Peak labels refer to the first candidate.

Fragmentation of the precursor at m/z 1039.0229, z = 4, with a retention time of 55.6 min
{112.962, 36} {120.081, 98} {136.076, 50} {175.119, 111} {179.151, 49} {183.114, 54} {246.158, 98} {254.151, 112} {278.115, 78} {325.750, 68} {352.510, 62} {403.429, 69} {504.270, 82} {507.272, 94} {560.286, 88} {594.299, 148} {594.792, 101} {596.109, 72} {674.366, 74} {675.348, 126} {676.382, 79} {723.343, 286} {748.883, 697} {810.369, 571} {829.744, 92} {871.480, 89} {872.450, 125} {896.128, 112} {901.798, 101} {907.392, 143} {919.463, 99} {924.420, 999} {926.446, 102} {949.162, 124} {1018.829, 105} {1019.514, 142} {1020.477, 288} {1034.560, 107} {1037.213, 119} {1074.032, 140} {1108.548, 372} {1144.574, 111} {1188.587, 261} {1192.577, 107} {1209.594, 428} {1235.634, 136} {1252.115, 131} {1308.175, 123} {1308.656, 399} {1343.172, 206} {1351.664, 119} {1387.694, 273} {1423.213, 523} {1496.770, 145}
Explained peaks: 120.081 imm F | 175.119 y1 | 246.158 y2 | 504.270 b10^2 | 507.272 y4 | 594.299 y5 | 675.348 b13^2 | 676.382 b7 | 723.343 y6 | 748.883 b14^2 | 810.369 y7 | 901.798 b25^3 | 907.392 y8-17 | 924.420 y8 | 1020.477 y9-17 | 1108.548 y10 | 1144.574 b21^2 | 1192.577 y11-17 | 1209.594 y11 | 1235.634 b12 | 1252.115 b23^2 | 1308.656 y12 | 1343.172 b25-18^2 | 1387.694 b26^2 | 1423.213 b27^2 | 1496.770 b14
Candidate: AALPSHVVTMLDNFPTN(deam)LHPMSQLSAAVTALNSESNFAR
Estimated probability: 0.50
Runners-up: AALPSHVVTMLDNFPTNLHPMSQLSAAVTALNSESNFAR isolated at M+1, probability 0.30; AALPSHVVTMLDNFPTNLHPMSQ(deam)LSAAVTALNSESNFAR, probability 0.10
Source protein: Citrate synthase, mitochondrial (CS, O75390)
Residues: 145-183
Measured neutral mass: 4152.062 Da

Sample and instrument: Species of origin: Homo sapiens. Cleavage enzyme: trypsin. Ion dissociation was performed by HCD.